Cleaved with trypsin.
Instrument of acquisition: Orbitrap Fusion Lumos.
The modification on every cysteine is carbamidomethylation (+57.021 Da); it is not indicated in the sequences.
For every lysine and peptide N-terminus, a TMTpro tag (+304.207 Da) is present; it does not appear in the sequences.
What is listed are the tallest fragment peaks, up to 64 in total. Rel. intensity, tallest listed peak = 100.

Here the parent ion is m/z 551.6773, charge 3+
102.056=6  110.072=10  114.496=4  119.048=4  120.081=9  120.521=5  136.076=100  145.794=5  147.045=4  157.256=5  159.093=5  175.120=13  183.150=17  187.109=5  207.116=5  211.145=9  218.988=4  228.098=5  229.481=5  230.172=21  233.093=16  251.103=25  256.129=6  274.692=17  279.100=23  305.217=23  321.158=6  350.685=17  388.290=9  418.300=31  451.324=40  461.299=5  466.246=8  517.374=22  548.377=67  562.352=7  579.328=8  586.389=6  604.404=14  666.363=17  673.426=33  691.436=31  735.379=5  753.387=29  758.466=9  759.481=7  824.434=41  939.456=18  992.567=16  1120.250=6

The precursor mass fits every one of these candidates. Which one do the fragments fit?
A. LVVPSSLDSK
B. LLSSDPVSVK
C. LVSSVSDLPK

The answer is C.

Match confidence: 99%
Fragment annotation:
548.377  y2
451.324  y1
673.426  b4-H2O
691.436  b4
418.300  b1
305.217  intact tag
517.374  b2
274.692  y2(2+)
992.567  b7
604.404  b3
586.389  b3-H2O